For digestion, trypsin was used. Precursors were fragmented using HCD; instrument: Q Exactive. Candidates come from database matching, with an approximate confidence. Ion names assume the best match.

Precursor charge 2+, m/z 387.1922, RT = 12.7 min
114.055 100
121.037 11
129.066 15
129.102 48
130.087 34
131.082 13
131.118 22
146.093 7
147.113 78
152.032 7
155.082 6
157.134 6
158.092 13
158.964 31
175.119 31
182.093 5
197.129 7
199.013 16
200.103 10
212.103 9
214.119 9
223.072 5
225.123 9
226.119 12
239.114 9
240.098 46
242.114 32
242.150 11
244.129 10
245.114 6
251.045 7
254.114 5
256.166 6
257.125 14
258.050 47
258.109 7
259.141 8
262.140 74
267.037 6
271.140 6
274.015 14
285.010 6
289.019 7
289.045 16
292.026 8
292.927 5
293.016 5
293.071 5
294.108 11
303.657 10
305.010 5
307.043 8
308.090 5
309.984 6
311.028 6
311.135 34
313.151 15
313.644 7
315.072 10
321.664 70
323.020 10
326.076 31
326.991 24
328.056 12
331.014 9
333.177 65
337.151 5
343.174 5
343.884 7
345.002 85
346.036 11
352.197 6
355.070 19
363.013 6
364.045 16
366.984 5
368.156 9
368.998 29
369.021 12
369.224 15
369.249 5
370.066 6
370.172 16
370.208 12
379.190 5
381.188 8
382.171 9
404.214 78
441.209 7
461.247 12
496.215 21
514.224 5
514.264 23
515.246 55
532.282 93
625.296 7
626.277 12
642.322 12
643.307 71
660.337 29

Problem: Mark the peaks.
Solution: {"147.113": "y(1) +K", "262.140": "y(2) +D", "333.177": "y(3) +A", "404.214": "y(4) +A", "660.337": "y(6) +QQ", "114.055": "b(1) +[Acetyl]-A", "242.114": "b(2) +Q", "370.172": "b(3) +Q", "441.209": "b(4) +A", "129.102": "y(1)-H2O", "130.087": "y(1)-NH3", "244.129": "y(2)-H2O", "245.114": "y(2)-NH3", "514.264": "y(5)-H2O", "515.246": "y(5)-NH3", "642.322": "y(6)-H2O", "643.307": "y(6)-NH3", "321.664": "y(6)-H2O^2", "214.119": "a(2)", "200.103": "internal QA", "257.125": "internal QQ", "258.109": "internal AAD", "271.140": "internal QAA"}

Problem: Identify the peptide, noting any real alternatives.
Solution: {"[Acetyl]-AQQAADK": "99%"}

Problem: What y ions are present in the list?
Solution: y1, y2, y3, y4 and y6.

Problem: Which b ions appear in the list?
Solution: b1, b2, b3 and b4.

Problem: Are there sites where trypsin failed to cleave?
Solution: Count: 0.

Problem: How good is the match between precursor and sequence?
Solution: Error in ppm: -2.2 (calculated m/z 387.1930).